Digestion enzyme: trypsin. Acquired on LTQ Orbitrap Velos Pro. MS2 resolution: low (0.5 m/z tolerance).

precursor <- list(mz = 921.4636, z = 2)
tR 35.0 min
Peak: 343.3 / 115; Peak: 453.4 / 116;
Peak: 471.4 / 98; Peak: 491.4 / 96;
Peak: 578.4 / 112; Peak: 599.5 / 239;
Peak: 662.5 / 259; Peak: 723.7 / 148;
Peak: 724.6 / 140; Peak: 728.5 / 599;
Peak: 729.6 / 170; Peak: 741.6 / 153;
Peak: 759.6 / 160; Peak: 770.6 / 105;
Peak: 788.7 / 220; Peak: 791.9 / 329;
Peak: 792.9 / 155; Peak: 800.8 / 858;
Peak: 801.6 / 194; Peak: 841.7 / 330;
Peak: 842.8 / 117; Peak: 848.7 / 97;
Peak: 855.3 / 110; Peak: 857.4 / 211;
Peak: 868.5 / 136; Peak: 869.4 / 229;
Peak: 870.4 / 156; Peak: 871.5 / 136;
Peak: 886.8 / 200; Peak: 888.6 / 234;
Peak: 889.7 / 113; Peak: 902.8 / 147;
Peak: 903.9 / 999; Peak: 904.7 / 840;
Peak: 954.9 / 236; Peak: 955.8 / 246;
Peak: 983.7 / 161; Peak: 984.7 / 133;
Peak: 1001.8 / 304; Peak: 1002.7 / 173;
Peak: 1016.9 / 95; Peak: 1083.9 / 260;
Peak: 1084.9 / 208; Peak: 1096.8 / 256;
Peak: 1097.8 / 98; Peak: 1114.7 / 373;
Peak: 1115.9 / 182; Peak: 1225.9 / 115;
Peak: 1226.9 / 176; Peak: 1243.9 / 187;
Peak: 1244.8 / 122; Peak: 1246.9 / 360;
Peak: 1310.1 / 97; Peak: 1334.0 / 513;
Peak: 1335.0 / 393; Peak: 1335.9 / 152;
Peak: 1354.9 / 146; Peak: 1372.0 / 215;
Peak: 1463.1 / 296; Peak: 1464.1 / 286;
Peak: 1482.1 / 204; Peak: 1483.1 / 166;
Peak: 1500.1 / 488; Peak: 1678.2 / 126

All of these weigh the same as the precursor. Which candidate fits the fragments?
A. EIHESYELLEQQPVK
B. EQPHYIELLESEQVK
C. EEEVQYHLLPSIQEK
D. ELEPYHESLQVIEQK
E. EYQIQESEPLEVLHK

Which one? A, EIHESYELLEQQPVK.

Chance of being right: 99%
Peak labels: [(343.3, "y3"), (471.4, "y4"), (491.4, "b4-H2O"), (578.4, "b5-H2O"), (599.5, "y5"), (728.5, "y6"), (729.6, "y6 iso1"), (741.6, "b6-H2O"), (759.6, "b6"), (800.8, "y13^2"), (841.7, "y7"), (842.8, "y7 iso1"), (857.4, "y14^2"), (888.6, "b7"), (889.7, "b7 iso1"), (954.9, "y8"), (983.7, "b8-H2O"), (1001.8, "b8"), (1002.7, "b8 iso1"), (1083.9, "y9"), (1084.9, "y9 iso1"), (1096.8, "b9-H2O"), (1097.8, "b9-H2O iso1"), (1114.7, "b9"), (1115.9, "b9 iso1"), (1225.9, "b10-H2O"), (1243.9, "b10"), (1244.8, "b10 iso1"), (1246.9, "y10"), (1334.0, "y11"), (1335.0, "y11 iso1"), (1354.9, "b11-NH3"), (1372.0, "b11"), (1463.1, "y12"), (1464.1, "y12 iso1"), (1482.1, "b12-H2O"), (1483.1, "b12-H2O iso1"), (1500.1, "b12"), (1678.2, "b14-H2O")]